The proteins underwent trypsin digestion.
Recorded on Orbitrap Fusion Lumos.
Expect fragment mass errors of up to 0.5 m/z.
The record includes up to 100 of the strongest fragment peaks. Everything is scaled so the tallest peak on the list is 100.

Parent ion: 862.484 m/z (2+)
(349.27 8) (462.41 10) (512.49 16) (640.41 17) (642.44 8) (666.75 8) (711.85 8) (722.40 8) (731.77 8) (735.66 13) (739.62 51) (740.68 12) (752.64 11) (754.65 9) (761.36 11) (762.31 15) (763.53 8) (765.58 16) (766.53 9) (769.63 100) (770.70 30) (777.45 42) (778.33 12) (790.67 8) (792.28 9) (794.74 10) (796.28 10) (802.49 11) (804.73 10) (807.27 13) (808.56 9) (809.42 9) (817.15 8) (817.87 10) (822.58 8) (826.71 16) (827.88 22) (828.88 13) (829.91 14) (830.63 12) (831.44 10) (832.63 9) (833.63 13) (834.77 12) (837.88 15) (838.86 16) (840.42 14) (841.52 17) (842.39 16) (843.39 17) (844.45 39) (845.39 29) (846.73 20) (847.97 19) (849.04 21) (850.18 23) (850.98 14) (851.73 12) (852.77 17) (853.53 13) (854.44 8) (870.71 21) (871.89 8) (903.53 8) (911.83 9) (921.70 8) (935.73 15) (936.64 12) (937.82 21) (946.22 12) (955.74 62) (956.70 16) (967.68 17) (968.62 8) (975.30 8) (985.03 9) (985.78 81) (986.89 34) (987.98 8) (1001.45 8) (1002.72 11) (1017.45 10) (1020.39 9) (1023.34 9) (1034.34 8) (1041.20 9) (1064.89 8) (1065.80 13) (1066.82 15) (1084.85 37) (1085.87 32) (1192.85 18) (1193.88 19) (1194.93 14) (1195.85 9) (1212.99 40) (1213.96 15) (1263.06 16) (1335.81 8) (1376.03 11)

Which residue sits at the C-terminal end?
Arginine, symbol R.

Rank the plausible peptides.
VVEAIQVDTPPIISSR
Confidence: near certain, 99%
Lower-ranked matches: n/a

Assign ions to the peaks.
349.27,y3
462.41,y4
512.49,b5
739.62,b7
740.68,b7 13C
752.64,y7-NH3
769.63,y7
770.70,y7 13C
870.71,y8
871.89,y8 13C
955.74,b9
956.70,b9 13C
967.68,y9-H2O
968.62,y9-H2O 13C
985.78,y9
986.89,y9 13C
1066.82,y10-H2O
1084.85,y10
1085.87,y10 13C
1212.99,y11
1213.96,y11 13C
1376.03,b13

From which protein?
NAD(P)-binding domain-containing protein (SELMODRAFT_99168, D8RQE1), residues 316 to 331 (other genes whose proteins hold it: 1).

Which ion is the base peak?
For m/z 769.63, the assignment is y7: the last 7 residues (PPIISSR), charge 1+.

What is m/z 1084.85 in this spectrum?
Peak at m/z 1084.85, assigned y10: the last 10 residues (VDTPPIISSR), charge 1+.

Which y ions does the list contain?
y3, y4, y7, y8, y9, y10 and y11.